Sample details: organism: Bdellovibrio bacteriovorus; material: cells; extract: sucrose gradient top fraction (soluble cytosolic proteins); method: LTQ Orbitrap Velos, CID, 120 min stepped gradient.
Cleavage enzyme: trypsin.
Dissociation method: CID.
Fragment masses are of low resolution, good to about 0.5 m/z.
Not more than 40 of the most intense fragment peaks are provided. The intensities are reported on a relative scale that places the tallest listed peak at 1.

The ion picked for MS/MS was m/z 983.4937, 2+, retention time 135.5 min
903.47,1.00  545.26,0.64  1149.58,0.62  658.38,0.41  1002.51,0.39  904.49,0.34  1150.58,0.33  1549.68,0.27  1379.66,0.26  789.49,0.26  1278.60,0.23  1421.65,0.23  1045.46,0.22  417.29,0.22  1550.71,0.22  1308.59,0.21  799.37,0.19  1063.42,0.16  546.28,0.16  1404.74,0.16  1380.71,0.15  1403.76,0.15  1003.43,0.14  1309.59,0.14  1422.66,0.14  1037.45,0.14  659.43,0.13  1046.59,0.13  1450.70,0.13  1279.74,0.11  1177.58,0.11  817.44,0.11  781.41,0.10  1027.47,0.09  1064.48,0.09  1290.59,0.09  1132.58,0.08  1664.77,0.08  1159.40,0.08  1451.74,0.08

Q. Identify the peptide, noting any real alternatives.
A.
  STVDLATEFVNMIQNQR 99%

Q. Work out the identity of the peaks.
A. {"417.29": "y3", "545.26": "y4", "546.28": "y4 13C", "658.38": "y5", "659.43": "y5 13C", "789.49": "y6", "799.37": "b8-H2O", "817.44": "b8", "903.47": "y7", "904.49": "y7 13C", "1002.51": "y8", "1003.43": "y8 13C", "1045.46": "b10-H2O", "1046.59": "b10-H2O 13C", "1063.42": "b10", "1064.48": "b10 13C", "1132.58": "y9-NH3", "1149.58": "y9", "1150.58": "y9 13C", "1159.40": "b11-H2O", "1177.58": "b11", "1278.60": "y10", "1279.74": "y10 13C", "1290.59": "b12-H2O", "1308.59": "b12", "1309.59": "b12 13C", "1379.66": "y11", "1380.71": "y11 13C", "1403.76": "b13-H2O", "1404.74": "b13-NH3", "1421.65": "b13", "1422.66": "b13 13C", "1450.70": "y12", "1451.74": "y12 13C", "1549.68": "b14", "1550.71": "b14 13C"}

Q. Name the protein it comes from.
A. Flagellar hook protein FlgE (AZI87_04380, A0A161PT66, Bdellovibrio bacteriovorus), residues 387 to 403; it is shared, with other genes numbering 3.

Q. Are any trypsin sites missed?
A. No site was missed.

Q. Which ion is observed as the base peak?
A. You are looking at y7 at m/z 903.47, which corresponds to the last 7 residues (NMIQNQR), charge 1+.